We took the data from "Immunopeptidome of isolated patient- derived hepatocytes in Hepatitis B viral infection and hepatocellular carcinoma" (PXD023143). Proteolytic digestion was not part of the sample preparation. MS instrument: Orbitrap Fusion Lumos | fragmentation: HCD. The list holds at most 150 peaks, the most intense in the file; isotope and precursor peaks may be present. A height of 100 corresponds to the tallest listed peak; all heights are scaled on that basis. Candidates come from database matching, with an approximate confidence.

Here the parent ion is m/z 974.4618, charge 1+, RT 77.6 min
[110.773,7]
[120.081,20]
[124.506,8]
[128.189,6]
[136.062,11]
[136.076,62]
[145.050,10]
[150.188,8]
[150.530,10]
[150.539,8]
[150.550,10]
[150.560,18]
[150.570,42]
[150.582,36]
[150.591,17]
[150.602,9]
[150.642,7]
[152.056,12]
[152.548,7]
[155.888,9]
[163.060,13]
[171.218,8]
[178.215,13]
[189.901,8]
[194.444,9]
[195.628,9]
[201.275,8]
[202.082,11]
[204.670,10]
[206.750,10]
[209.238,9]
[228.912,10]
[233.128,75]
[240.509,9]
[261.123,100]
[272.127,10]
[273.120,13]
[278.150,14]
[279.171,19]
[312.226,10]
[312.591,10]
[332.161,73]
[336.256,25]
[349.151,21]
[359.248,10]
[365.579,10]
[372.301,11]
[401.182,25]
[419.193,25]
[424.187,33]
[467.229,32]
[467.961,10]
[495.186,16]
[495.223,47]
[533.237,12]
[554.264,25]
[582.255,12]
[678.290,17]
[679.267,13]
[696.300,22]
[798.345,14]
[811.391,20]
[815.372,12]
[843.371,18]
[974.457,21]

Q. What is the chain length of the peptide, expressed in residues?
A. Residues: 8.

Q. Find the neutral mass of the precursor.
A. In daltons, 973.455, from (m/z − 1.00728) × 1.

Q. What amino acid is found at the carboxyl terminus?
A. Leucine or isoleucine (L/I).

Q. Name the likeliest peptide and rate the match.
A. YPYASNFL 99%

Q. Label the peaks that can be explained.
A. 279.171 y2, 811.391 y7, 261.123 b2, 424.187 b3, 495.223 b4, 582.255 b5, 696.300 b6, 843.371 b7, 678.290 b6-H2O, 679.267 b6-NH3, 233.128 a2, 467.229 a4, 554.264 a5, 815.372 a7, 974.457 precursor, 273.120 internal ASN, 332.161 internal PYA, 349.151 internal SNF, 419.193 internal PYAS, 533.237 internal PYASN, 120.081 imm(F), 136.076 imm(Y)

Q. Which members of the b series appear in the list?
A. b2, b3, b4, b5, b6 and b7.

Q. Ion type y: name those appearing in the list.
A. y2 and y7.